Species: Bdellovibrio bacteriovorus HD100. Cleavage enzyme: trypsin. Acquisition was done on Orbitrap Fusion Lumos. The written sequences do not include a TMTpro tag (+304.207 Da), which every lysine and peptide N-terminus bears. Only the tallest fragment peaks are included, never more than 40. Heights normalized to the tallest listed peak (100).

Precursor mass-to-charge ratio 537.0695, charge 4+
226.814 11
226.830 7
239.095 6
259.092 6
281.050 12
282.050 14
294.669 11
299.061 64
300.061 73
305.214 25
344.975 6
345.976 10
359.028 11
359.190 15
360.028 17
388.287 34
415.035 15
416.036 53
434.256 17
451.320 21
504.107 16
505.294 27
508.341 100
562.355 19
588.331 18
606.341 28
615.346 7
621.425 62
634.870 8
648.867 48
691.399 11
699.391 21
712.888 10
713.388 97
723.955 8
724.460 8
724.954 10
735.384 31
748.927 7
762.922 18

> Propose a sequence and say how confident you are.
EATEEKEVIGK
Reliability: 99%

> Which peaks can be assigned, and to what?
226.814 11 none
226.830 7 none
239.095 6 none
259.092 6 EE internal
281.050 12 none
282.050 14 none
294.669 11 none
299.061 64 none
300.061 73 none
305.214 25 intact tag
344.975 6 none
345.976 10 none
359.028 11 none
359.190 15 none
360.028 17 none
388.287 34 none
415.035 15 none
416.036 53 none
434.256 17 b1
451.320 21 y1
504.107 16 none
505.294 27 b2
508.341 100 y2
562.355 19 EK internal
588.331 18 b3-H2O
606.341 28 b3
615.346 7 none
621.425 62 y3
634.870 8 none
648.867 48 b6^2
691.399 11 none
699.391 21 none
712.888 10 none
713.388 97 b7^2
723.955 8 none
724.460 8 none
724.954 10 none
735.384 31 b4
748.927 7 none
762.922 18 b8^2

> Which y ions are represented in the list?
y1, y2 and y3.

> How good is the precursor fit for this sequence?
Theoretical m/z 537.0700; mass error -1.0 ppm.

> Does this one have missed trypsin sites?
Missed sites: 1, after K6.